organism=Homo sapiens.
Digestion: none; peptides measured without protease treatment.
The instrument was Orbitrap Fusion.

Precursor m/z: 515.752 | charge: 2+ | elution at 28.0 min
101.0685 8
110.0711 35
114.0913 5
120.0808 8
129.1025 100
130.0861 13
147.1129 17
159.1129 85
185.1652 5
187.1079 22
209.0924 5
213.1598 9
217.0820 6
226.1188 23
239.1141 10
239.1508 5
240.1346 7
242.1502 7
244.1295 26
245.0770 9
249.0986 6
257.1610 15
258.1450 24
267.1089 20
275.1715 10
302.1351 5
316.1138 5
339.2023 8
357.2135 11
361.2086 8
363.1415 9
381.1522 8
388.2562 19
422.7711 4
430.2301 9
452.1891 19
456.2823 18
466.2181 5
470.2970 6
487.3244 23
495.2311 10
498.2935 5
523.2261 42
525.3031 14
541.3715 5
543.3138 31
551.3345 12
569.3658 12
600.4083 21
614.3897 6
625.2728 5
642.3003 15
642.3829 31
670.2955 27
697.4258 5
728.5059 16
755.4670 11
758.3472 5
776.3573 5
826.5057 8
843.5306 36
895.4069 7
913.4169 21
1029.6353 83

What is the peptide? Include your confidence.
HENAAFKDV (99%)

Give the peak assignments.
110.0711 -> H immonium | 120.0808 -> F immonium | 239.1141 -> a2 | 249.0986 -> b2-H2O | 267.1089 -> b2 | 361.2086 -> y3 | 363.1415 -> b3-H2O | 381.1522 -> b3 | 452.1891 -> b4 | 495.2311 -> a5 | 523.2261 -> b5 | 642.3003 -> a6 | 670.2955 -> b6 | 895.4069 -> b8-H2O | 913.4169 -> b8
Probably mixed in: SVDKIVIQK (2+, m/z 515.32): 147.1129 -> y1 | 187.1079 -> b2 | 275.1715 -> y2 | 302.1351 -> b3 | 388.2562 -> y3 | 430.2301 -> b4 | 487.3244 -> y4 | 543.3138 -> b5 | 600.4083 -> y5 | 642.3829 -> b6 | 728.5059 -> y6 | 755.4670 -> b7 | 843.5306 -> y7